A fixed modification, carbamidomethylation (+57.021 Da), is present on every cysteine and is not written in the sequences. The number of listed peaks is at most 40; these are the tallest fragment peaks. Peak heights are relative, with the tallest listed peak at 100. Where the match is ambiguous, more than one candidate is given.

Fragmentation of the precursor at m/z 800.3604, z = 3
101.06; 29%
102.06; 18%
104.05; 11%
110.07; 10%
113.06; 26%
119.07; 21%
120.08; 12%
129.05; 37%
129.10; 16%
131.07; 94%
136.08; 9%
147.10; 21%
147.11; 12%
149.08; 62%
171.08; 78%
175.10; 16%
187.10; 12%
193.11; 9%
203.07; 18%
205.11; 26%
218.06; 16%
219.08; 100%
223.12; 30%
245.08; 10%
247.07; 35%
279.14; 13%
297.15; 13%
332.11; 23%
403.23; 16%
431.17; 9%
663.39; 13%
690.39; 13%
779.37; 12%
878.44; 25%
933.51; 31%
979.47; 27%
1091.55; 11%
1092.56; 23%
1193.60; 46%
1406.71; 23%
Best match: DMSDEVGCVNVTLCEGPNKFK
Probability correct: 90%
Also possible: n/a
Formula: C99H159N27O36S3 | Calculated mass: 2398.0603 Da | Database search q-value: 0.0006 | From protein: Low-density lipoprotein receptor (LDLR, P01130) | Position in protein: 263-283 | Protein's organism: Homo sapiens | Measured neutral mass: 2398.059 Da
Matched peaks: immonium E = 102.06; immonium M = 104.05; immonium F = 120.08; y1-H2O = 129.10; y1 = 147.11; a2 = 219.08; b2 = 247.07; int. SDE = 332.11; int. GCVN = 431.17; y6 = 690.39; y8 = 979.47; y9 = 1092.56; y10 = 1193.60; y12 = 1406.71

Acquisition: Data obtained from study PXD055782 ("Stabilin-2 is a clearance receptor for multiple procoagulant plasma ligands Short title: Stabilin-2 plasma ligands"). Sample origin: Homo sapiens. Sample conditions: material: cultured cells incubated with human plasma; treatment: human plasma and biotin (TurboID proximity labeling); extract: streptavidin pull-down of biotinylated proteins. Enzyme used for proteolysis: trypsin. Mass spectrometer: Q Exactive. Fragmentation method: HCD.